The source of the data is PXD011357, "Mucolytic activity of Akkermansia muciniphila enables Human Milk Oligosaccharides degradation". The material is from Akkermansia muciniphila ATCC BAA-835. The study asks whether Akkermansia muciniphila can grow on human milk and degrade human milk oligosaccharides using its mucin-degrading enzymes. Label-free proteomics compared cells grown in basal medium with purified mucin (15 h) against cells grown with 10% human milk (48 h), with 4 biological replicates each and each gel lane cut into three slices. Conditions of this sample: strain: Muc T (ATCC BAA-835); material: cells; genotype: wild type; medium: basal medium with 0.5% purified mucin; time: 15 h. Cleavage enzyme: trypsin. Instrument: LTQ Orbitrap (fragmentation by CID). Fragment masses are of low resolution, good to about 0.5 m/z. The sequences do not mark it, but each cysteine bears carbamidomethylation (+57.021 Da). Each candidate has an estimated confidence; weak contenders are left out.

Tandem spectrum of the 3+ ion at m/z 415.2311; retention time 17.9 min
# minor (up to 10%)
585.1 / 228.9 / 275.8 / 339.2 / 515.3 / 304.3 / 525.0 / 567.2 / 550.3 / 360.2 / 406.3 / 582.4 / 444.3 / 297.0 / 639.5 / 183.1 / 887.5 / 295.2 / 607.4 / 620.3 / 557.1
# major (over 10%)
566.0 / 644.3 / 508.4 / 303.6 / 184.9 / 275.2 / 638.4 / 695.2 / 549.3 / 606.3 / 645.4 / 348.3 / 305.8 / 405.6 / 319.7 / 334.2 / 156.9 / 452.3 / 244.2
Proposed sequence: LDKPALGPNYR
Confidence in the match: 0.99
Modifications: none
Monoisotopic mass: 1242.6721 Da
Mass error: -0.5 ppm
Neutral mass: 1242.671 Da
Order not shown by the fragments: P4-A5, N9-R11
Assignments: 566.0 (y10²⁺), 508.4 (y9²⁺), 303.6 (y5²⁺), 275.2 (y4²⁺), 638.4 (b6), 549.3 (y4), 606.3 (y5), 348.3 (b7²⁺), 319.7 (b6²⁺), 452.3 (y3), 550.3 (y4+i), 360.2 (y6²⁺), 444.3 (y8²⁺), 639.5 (b6+i), 887.5 (y8), 607.4 (y5+i), 620.3 (b6-H2O)